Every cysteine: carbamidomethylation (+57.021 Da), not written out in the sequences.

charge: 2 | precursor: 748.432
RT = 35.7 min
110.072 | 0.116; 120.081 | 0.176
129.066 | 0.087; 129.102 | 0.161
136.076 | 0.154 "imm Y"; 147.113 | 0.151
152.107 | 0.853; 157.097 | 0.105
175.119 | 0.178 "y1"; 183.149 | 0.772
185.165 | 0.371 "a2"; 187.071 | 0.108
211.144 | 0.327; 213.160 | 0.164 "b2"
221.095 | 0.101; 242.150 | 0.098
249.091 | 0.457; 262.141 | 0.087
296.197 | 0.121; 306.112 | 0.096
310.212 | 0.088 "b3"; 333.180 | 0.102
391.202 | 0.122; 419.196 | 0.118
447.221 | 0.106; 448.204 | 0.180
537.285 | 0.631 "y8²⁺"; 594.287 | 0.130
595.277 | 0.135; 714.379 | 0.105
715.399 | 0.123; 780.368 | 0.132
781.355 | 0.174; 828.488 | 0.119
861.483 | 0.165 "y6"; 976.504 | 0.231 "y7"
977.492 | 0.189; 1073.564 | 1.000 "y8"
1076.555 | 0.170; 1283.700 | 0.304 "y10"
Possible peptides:
#1 VIPLPDEYK(+68.03)VVR (confidence 0.99)
Modified residues: crotonylation on K9 | Chemical formula: C71H114N16O19 | Calculated monoisotopic mass: 1494.8446 Da | Explained intensity: 36% | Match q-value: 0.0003 | From protein: Regulator of sigma E protease (rseP, P0AEH2) | Location: 308-319 | Observed mass: 1494.849 Da | Stretches of unproven order: V1-I2, E7-V11

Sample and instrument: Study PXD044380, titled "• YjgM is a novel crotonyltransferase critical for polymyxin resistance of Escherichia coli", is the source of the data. Species sampled: Escherichia coli. The enzyme used for digestion was trypsin. Mass spectrometer: Q Exactive. Fragmentation method: HCD.